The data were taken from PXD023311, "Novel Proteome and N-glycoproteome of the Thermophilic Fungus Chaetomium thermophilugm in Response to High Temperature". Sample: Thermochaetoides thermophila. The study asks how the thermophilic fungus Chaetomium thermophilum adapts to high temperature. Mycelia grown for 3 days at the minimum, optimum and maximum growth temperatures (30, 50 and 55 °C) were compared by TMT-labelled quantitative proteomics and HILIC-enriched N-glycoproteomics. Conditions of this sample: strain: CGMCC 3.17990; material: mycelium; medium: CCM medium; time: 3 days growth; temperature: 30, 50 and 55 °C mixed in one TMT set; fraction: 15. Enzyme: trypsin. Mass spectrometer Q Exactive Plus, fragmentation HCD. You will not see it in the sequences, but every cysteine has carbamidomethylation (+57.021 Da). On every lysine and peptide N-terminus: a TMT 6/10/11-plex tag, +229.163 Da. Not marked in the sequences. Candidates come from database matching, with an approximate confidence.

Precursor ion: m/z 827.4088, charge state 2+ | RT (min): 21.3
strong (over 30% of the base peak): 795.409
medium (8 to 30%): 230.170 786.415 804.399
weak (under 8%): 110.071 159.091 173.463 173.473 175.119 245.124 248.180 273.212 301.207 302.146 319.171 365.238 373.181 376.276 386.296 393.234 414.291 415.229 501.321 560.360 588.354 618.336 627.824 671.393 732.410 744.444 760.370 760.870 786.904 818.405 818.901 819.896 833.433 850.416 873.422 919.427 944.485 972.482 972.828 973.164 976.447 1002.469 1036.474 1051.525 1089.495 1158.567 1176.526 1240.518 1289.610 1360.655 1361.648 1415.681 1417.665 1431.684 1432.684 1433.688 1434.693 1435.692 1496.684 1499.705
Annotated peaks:
mz,ion
175.12,y1 +R
319.17,y3 +GS
618.34,y5 +WL
804.40,y7 +GE
919.43,y8 +D
1240.52,y11 +SSM(ox)
301.21,b1 +A
414.29,b2 +L
501.32,b3 +S
588.35,b4 +S
850.42,b6 +M(ox)D
1036.47,b8 +GE
245.12,y2-NH3
302.15,y3-NH3
415.23,y4-NH3
1089.50,y10-CH4SO
1176.53,y11-CH4SO
1289.61,y12-CH4SO
671.39,b5-CH4SO
786.42,b6-CH4SO
972.48,b8-CH4SO
1158.57,b9-CH4SO
273.21,a1
386.30,a2
560.36,a4
795.41,parent-CH4SO^2+
818.41,parent-H2O^2+
818.90,parent-NH3^2+
159.09,immonium W
230.17,intact tag
Plausible peptides:
1. ALSSM(ox)DGEWLGSR	very strong, 99%
Mods: oxidation on M5; Chemical formula: C67[13C]4H113N18[15N]O24S; Intensity explained: 73%; Bonds covered: 9 of 12; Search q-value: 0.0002; Source protein: Putative polyadenylated RNA protein (CTHT_0071140, G0SFK3); Position in protein: 240-252; Observed mass: 1652.803 Da; Residues the ladder does not order: G7-E8, W9-L10, G11-S12